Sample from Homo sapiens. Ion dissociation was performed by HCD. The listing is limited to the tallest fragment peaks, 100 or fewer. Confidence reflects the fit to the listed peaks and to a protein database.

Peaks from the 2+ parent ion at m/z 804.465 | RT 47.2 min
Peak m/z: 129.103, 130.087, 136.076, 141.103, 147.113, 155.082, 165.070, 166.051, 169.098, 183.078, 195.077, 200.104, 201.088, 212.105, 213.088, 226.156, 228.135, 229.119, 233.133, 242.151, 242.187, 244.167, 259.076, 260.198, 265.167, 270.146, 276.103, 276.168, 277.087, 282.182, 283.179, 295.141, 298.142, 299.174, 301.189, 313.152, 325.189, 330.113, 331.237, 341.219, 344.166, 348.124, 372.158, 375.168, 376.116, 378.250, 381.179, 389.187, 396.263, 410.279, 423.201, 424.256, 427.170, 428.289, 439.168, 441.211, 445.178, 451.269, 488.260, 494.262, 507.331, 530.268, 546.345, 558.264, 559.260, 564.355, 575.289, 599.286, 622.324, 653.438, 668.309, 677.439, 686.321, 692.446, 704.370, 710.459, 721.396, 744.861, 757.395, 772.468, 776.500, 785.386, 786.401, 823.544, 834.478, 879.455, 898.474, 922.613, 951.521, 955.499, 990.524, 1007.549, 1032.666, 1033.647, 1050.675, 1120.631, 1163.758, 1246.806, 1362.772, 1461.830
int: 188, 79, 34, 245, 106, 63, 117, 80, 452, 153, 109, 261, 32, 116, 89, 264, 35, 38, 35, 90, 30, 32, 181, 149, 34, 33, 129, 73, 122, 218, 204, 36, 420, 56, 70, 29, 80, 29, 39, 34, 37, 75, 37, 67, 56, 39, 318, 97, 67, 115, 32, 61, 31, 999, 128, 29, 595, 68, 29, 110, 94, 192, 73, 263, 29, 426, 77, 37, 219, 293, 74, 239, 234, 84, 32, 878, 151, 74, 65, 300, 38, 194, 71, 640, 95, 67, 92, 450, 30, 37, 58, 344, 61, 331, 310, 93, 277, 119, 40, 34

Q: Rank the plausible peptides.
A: PAEM[Oxidation]IQVLGPKPALK (confident, 99%)

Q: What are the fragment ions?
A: 428.289 = y4; 710.459 = y7; 823.544 = y8; 445.178 = b4; 169.098 = b2; 922.613 = y9; 298.142 = b3; 1033.647 = y10-NH3; 381.179 = b4-CH4SO; 1050.675 = y10; 772.468 = prec-CH4SO^2; 653.438 = y6; 1163.758 = y11; 226.156 = internal PK; 558.264 = b5; 141.103 = a2; 686.321 = b6; 622.324 = b6-CH4SO; 282.182 = internal PAL; 283.179 = internal GPK; 785.386 = b7; 530.268 = a5; 129.103 = y1-H2O; 259.076 = internal EM[Oxidation]-H2O; 183.078 = internal AE-H2O; 721.396 = b7-CH4SO; 260.198 = y2; 277.087 = internal EM[Oxidation]; 410.279 = y4-H2O; 494.262 = b5-CH4SO; 147.113 = y1; 389.187 = internal M[Oxidation]IQ; 834.478 = b8-CH4SO; 507.331 = internal PKPAL; 898.474 = b8; 242.151 = internal IQ; 130.087 = y1-NH3; 348.124 = internal AEM[Oxidation]; 668.309 = b6-H2O; 396.263 = internal LGPK; 757.395 = a7; 155.082 = internal GP; 331.237 = y3; 955.499 = b9; 228.135 = internal QV; 1461.830 = b14; 341.219 = internal IQV; 270.146 = a3; 201.088 = internal AE; 427.170 = b4-H2O; 242.187 = y2-H2O; 330.113 = internal AEM[Oxidation]-H2O; 488.260 = internal M[Oxidation]IQV

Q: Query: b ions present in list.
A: b2, b3, b4, b5, b6, b7, b8, b9 and b14.

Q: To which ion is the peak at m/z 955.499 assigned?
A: The ion at m/z 955.499 is b9, corresponding to the first 9 residues (PAEMIQVLG), charge 1+.

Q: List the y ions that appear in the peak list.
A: y1, y2, y3, y4, y6, y7, y8, y9, y10 and y11.